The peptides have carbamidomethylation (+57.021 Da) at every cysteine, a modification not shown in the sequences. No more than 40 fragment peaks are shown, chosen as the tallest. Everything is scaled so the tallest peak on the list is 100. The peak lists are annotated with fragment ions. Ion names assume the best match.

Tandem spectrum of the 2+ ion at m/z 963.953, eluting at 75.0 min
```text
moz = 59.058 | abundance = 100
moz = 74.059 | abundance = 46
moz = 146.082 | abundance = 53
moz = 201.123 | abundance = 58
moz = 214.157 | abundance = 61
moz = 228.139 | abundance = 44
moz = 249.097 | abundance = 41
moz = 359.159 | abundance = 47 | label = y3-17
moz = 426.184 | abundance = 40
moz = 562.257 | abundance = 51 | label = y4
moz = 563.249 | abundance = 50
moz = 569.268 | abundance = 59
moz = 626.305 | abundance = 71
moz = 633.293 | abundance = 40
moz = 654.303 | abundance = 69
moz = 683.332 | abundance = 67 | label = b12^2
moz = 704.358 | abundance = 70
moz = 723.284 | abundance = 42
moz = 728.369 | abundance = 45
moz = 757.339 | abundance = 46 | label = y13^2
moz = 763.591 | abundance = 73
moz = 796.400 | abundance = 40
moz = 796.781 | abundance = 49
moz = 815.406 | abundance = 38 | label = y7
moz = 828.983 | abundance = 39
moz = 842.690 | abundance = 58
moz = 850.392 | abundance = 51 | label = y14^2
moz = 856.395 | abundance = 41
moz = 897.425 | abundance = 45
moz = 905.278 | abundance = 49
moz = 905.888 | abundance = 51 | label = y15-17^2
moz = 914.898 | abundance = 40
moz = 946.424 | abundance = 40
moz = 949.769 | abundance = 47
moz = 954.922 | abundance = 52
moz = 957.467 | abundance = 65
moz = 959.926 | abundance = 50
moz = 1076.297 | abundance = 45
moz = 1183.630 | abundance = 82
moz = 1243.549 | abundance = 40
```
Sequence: VQWMHIDMAGPVWNDK
Confidence: 0.90
PTMs: none | Molecular formula: C87H127N23O23S2 | Theoretical neutral mass: 1925.8917 Da | Bonds covered: 4 of 15 | Source protein: Leucine aminopeptidase 3 (L484_002874, W9RX96) | Neutral mass: 1925.891 Da | Residues the ladder does not order: V1-Q2, M4-A9, G10-V12, W13-K16

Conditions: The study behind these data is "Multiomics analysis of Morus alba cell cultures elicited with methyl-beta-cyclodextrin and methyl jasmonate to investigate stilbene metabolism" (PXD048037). The sample derives from Morus alba. Conditions of this sample: material: suspension culture cells; extract: total protein, phenol extraction, tryptic digest. Digestion enzyme: trypsin. Data were collected with CID fragmentation on 6550 iFunnel Q-TOF LC/MS.